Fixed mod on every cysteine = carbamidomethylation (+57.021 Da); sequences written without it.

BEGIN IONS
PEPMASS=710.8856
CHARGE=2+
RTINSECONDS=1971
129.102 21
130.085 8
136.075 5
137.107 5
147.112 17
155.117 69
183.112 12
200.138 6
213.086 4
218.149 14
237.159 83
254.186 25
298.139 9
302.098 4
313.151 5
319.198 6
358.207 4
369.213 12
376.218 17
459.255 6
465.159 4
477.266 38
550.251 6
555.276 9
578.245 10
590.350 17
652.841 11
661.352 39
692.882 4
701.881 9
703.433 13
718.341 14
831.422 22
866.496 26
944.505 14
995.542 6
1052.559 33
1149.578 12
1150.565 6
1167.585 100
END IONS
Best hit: (+26.02)-VKDGEYLITGTAK, 0.85
Modified residues: an acetaldehyde adduct on the N-terminus; Calculated mass: 1419.7609 Da; Share of listed intensity explained: 76%; Bonds covered: 11 of 12; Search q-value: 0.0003; Protein's organism: Flavobacterium johnsoniae; Stretches of unproven order: V1-K2
Labelled peaks: 147.112 = y1 +K, 218.149 = y2 +A, 319.198 = y3 +T, 376.218 = y4 +G, 477.266 = y5 +T, 590.350 = y6 +I, 703.433 = y7 +L, 866.496 = y8 +Y, 995.542 = y9 +E, 1052.559 = y10 +G, 1167.585 = y11 +D, 254.186 = b2 +(+26.02)-VK, 369.213 = b3 +D, 555.276 = b5 +GE, 718.341 = b6 +Y, 831.422 = b7 +L, 944.505 = b8 +I, 129.102 = y1-H2O, 130.085 = y1-NH3, 200.138 = y2-H2O, 358.207 = y4-H2O, 459.255 = y5-H2O, 1149.578 = y11-H2O, 1150.565 = y11-NH3, 237.159 = b2-NH3, 701.881 = precursor-H2O^2, 302.098 = internal-DGE, 465.159 = internal-DGEY, 136.075 = imm Y

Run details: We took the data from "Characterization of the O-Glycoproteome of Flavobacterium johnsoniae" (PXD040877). The sample under study is from Flavobacterium johnsoniae UW101. Conditions of this sample: strain: UW101; extract: SDS-PAGE gel bands, trypsin digest. For digestion, trypsin was used. These spectra were measured on Orbitrap Fusion Lumos.